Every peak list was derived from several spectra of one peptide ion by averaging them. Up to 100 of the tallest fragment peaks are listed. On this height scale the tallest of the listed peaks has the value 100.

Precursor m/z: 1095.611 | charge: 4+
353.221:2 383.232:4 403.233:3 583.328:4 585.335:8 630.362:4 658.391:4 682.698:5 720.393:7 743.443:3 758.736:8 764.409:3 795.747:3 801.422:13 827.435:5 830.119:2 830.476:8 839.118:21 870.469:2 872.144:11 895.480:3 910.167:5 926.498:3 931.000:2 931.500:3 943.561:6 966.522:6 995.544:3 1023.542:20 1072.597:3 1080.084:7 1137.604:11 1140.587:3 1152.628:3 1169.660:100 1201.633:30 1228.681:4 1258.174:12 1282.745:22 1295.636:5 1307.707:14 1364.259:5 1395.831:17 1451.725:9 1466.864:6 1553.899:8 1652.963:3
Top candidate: TSVLTRPDFYDGVKPIAANIDQIVIVSAILPELSLNIIDR
P(correct): 99%
Close rivals: n/a
Chemical formula: C199H328N50O60
Theoretical neutral mass: 4378.4152 Da
Matched intensity: 92%
Protein match: Small ribosomal subunit biogenesis GTPase RsgA (rsgA, P39286)
Residues: 104-143
Organism: Escherichia coli
Fragment ions:
* 353.221 = int PIAA
* 383.232 = b4-H2O
* 403.233 = y3
* 585.335 = y10^2
* 630.362 = y5
* 658.391 = b6
* 682.698 = b19^3
* 720.393 = b20^3
* 743.443 = y6
* 758.736 = b21^3
* 801.422 = b22^3
* 830.476 = y7
* 839.118 = b23^3
* 870.469 = b8
* 872.144 = b24^3
* 895.480 = b16^2
* 931.000 = b17^2
* 931.500 = b17^2 M+1
* 943.561 = y8
* 966.522 = b18^2
* 995.544 = b28^3
* 1023.542 = b19^2
* 1072.597 = y9
* 1080.084 = b20^2
* 1137.604 = b21^2
* 1152.628 = y10-NH3
* 1169.660 = y10
* 1201.633 = b22^2
* 1258.174 = b23^2
* 1282.745 = y11
* 1295.636 = b11
* 1307.707 = b24^2
* 1364.259 = b25^2
* 1395.831 = y12
* 1451.725 = b13
* 1466.864 = y13
* 1553.899 = y14
* 1652.963 = y15

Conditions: The material is from Escherichia coli. Fragmentation mode: HCD.